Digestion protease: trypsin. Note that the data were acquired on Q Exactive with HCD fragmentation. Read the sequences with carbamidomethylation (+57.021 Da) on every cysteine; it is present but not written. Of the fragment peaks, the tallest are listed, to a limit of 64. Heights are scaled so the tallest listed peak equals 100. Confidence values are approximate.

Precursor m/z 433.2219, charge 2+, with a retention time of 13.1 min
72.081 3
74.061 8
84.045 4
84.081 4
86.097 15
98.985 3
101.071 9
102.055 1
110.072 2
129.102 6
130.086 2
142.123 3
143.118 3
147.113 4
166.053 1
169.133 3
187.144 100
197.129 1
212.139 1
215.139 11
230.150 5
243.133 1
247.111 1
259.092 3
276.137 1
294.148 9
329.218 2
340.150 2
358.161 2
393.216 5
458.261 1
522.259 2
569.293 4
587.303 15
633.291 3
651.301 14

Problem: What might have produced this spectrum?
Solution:
- TIEEVM(ox)K: 99%

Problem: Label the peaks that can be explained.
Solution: 147.113 is y1; 294.148 is y2; 393.216 is y3; 522.259 is y4; 651.301 is y5; 215.139 is b2; 129.102 is y1-H2O; 130.086 is y1-NH3; 230.150 is y2-CH4SO; 276.137 is y2-H2O; 329.218 is y3-CH4SO; 458.261 is y4-CH4SO; 587.303 is y5-CH4SO; 633.291 is y5-H2O; 197.129 is b2-H2O; 74.061 is a1; 187.144 is a2; 243.133 is int IE; 247.111 is int VM(ox); 259.092 is int EE; 340.150 is int EEV-H2O; 358.161 is int EEV; 72.081 is imm. V; 84.045 is imm. E-H2O; 84.081 is imm. K-NH3; 86.097 is imm. L/I; 102.055 is imm. E

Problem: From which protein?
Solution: Cysteine desulfurase IscS (iscS, A3DDC6, Acetivibrio thermocellus), residues 274 to 280; the same sequence is also encoded elsewhere (other genes: 1).

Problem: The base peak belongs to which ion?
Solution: That's a2 at m/z 187.144, in other words the first 2 residues (TI), charge 1+, minus CO.